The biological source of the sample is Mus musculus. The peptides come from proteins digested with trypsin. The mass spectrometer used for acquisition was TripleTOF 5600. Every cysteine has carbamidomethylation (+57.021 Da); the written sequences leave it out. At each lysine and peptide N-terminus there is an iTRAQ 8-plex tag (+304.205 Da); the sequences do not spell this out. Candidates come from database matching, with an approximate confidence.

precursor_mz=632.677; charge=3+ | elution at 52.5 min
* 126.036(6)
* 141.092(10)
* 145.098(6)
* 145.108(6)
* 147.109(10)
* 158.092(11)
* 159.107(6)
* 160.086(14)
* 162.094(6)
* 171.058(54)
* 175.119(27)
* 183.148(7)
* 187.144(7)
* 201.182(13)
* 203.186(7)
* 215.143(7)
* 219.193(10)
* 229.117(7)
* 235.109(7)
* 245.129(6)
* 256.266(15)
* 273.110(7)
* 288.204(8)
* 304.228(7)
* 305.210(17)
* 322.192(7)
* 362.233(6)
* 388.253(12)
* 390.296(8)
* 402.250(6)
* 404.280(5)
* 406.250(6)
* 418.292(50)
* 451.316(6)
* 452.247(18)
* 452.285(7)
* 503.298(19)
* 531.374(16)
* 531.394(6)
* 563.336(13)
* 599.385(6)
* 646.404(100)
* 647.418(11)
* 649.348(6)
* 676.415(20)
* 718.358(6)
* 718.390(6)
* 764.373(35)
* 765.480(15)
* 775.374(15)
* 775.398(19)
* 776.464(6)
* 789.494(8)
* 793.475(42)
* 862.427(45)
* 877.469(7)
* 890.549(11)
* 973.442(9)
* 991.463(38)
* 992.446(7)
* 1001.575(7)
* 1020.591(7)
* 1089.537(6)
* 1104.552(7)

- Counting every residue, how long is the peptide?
  Number of residues: 13.

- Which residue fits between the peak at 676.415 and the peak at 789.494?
  Between the peaks lies a gap of 113.079, matching leucine or isoleucine (L/I), for which the residue mass is 113.084.

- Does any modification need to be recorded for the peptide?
  No, none to report.

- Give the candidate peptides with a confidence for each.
  #1 TQDDIETILQLFR [very likely, 90%]

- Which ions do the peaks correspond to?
  158.09 y1-NH3; 175.12 y1; 322.19 y2; 563.34 y4; 649.35 b3; 676.42 y5; 764.37 b4; 789.49 y6; 877.47 b5; 890.55 y7; 1001.58 y8-H2O; 1089.54 b7-H2O

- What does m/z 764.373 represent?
  m/z 764.373 is assigned as b4, that is, the first 4 residues (TQDD), charge 1+.

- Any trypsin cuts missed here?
  No, none.

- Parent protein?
  KN motif and ankyrin repeat domain-containing protein 2 (Kank2, Q8BX02), residues 707 to 719.